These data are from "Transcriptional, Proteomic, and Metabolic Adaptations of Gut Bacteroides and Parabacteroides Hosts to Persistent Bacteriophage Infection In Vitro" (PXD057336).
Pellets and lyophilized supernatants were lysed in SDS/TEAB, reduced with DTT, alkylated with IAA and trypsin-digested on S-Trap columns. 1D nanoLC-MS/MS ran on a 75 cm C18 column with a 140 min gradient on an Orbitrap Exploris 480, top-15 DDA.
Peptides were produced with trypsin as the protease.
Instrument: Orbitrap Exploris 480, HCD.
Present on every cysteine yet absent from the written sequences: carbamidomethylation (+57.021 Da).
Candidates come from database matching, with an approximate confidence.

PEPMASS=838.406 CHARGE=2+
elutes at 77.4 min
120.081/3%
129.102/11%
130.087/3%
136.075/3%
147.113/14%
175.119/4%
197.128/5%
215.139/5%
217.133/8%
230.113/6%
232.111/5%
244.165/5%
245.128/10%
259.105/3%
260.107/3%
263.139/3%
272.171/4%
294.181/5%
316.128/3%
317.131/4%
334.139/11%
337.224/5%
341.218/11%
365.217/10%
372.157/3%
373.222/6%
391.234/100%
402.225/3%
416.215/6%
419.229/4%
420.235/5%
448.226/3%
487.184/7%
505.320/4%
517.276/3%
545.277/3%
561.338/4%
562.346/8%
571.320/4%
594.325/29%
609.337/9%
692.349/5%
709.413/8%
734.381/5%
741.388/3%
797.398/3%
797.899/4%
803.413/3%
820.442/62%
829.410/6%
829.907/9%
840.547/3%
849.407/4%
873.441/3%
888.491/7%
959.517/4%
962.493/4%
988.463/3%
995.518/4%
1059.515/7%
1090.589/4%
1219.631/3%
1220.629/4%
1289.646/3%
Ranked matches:
* QLM[+15.9949]DIADTGNIM[+15.9949]PPK (90%)
Mods: oxidation on M3 and oxidation on M12; Molecular formula: C70H118N18O25S2; Cleavages seen: 5 of 14; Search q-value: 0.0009
Peak labels: {"y1-H2O": 129.102, "y1-NH3": 130.087, "y1": 147.113, "y2": 244.165, "y3": 341.218, "b3-NH3": 372.157, "b4-NH3": 487.184, "y8": 873.441, "y10-CH4SO": 995.518, "y10": 1059.515}